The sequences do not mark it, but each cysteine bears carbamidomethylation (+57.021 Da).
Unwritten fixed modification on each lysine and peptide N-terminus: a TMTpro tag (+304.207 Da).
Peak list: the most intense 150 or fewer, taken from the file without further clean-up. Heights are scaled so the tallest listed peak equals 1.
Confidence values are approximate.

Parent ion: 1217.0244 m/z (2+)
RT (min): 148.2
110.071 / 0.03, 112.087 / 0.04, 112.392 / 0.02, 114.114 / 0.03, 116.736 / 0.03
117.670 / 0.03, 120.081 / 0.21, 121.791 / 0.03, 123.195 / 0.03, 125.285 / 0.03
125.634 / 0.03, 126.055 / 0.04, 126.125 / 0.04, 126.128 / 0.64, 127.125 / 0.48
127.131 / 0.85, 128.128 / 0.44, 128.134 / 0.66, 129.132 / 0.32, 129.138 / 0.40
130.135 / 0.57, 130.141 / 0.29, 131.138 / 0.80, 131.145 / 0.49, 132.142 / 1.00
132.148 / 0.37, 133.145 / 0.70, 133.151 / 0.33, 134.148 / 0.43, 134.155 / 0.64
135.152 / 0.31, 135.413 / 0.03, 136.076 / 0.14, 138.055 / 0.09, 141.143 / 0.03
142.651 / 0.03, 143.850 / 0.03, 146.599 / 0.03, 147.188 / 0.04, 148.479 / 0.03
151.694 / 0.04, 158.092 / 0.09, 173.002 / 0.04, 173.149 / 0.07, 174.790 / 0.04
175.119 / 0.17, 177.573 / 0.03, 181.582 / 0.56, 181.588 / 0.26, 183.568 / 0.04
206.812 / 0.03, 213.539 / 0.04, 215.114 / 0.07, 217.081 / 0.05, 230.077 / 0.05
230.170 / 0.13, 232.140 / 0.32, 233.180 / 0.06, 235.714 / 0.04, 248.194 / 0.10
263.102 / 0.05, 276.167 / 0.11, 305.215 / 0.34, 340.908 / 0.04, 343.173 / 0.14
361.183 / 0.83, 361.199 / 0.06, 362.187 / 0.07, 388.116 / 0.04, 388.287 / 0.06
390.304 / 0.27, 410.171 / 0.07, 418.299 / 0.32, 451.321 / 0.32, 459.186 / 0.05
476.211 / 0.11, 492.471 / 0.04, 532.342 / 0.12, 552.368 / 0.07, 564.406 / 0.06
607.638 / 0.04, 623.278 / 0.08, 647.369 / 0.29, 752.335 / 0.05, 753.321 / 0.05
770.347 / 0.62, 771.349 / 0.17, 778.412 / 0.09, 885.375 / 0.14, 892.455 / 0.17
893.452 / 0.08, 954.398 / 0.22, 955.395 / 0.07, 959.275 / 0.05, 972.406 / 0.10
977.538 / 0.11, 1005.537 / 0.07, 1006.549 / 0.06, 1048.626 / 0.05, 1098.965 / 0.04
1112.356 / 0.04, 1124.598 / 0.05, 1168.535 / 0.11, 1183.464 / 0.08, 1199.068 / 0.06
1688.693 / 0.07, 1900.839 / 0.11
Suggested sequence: INDMNLFNDS(+79.97)DFFDEGR
Conf.: very high
PTMs: phosphorylation on S10
Precursor mass error: +1.1 ppm
Share of listed intensity explained: 80%
Cleavages seen: 13 of 16
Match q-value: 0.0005
Source protein: SF-assemblin, putative (PF3D7_1432900, Q8ILD3)
Protein positions: 26-42
Organism: Plasmodium falciparum
Measured neutral mass: 2432.034 Da
Stretches of unproven order: F7-S10
Assigned peaks:
m/z 112.087: immonium R-NH3
m/z 120.081: immonium F
m/z 126.125: tag reporter
m/z 126.128: tag reporter
m/z 127.125: tag reporter
m/z 127.131: tag reporter
m/z 128.128: tag reporter
m/z 128.134: tag reporter
m/z 129.132: tag reporter
m/z 129.138: tag reporter
m/z 130.135: tag reporter
m/z 130.141: tag reporter
m/z 131.138: tag reporter
m/z 131.145: tag reporter
m/z 132.142: tag reporter
m/z 132.148: tag reporter
m/z 133.145: tag reporter
m/z 133.151: tag reporter
m/z 134.148: tag reporter
m/z 134.155: tag reporter
m/z 135.152: tag reporter
m/z 158.092: y1-NH3
m/z 175.119: y1
m/z 215.114: y2-NH3
m/z 230.077: internal ND
m/z 232.140: y2
m/z 263.102: internal DF
m/z 305.215: intact tag
m/z 343.173: y3-H2O
m/z 361.183: y3
m/z 362.187: y3 isotope
m/z 390.304: a1
m/z 410.171: internal DFF
m/z 418.299: b1
m/z 459.186: y4-NH3
m/z 476.211: y4
m/z 532.342: b2
m/z 623.278: y5
m/z 647.369: b3
m/z 752.335: y6-H2O
m/z 753.321: y6-NH3
m/z 770.347: y6
m/z 771.349: y6 isotope
m/z 778.412: b4
m/z 885.375: y7
m/z 892.455: b5
m/z 893.452: b5 isotope
m/z 954.398: y8-H3PO4
m/z 955.395: y8-H3PO4 isotope
m/z 977.538: a6
m/z 1005.537: b6
m/z 1006.549: b6 isotope
m/z 1183.464: y10-H3PO4
m/z 1688.693: y14-H3PO4

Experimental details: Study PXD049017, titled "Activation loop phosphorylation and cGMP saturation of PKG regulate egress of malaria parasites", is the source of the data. Sample source (organism): Plasmodium falciparum 3D7. The study examines how stimulation loop phosphorylation (T695) and cGMP binding regulate the Plasmodium falciparum cGMP-dependent protein kinase PKG during egress. Schizonts from a PKG-GFP control line and rapamycin-treated T695A and T695E mutant lines were synchronised with compound 2, released for 15 minutes, and profiled by TMTpro 18-plex phosphoproteomics. All conditions are mixed in each run. Saponin-lysed schizonts, urea extraction, LysC/trypsin digestion, TMTpro 18-plex labelling, SMOAC (TiO2 and Fe-NTA) phosphopeptide enrichment, high-pH reversed-phase fractionation; nanoLC on 50 cm EASY-Spray column, Orbitrap DDA with HCD MS2 and SPS MS3. The proteins were cleaved with trypsin. Instrument used: Orbitrap Eclipse. Fragmentation used: HCD.